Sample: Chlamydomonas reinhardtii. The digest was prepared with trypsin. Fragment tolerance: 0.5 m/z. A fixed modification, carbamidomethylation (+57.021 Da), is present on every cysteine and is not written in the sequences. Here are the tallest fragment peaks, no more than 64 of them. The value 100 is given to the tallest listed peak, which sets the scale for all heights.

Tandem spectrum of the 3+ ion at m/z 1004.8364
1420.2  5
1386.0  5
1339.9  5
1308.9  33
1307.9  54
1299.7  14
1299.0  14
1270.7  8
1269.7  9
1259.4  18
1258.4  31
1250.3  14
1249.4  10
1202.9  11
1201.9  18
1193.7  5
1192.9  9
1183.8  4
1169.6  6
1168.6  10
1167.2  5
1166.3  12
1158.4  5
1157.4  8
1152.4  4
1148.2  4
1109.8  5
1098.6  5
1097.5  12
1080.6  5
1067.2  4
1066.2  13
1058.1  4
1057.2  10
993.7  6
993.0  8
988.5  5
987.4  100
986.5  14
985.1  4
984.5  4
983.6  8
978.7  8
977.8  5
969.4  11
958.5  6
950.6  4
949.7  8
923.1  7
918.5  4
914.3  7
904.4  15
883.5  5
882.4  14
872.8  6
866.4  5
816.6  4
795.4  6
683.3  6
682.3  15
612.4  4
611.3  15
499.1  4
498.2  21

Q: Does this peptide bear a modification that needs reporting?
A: Negative.

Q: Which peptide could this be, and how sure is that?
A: ELGVPIIMHDYLTGGFTANTSLAIYCR
Reliability: near certain

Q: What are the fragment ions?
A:
ion	m/z
y(3)+	498.2
y(3)+ isotope	499.1
y(4)+	611.3
y(4)+ isotope	612.4
y(5)+	682.3
y(5)+ isotope	683.3
y(6)+	795.4
y(15)++	816.6
y(7)+	882.4
y(7)+ isotope	883.5
b(17)++	923.1
b(18)-H2O++	949.7
b(18)++	958.5
b(20)-H2O++	1057.2
b(20)++	1066.2
y(9)+	1097.5
y(9)+ isotope	1098.6
b(22)++	1166.3
y(10)+	1168.6
y(10)+ isotope	1169.6
b(23)++	1201.9
y(22)-H2O++	1250.3
b(24)++	1258.4
y(11)+	1269.7
y(11)+ isotope	1270.7
y(23)++	1307.9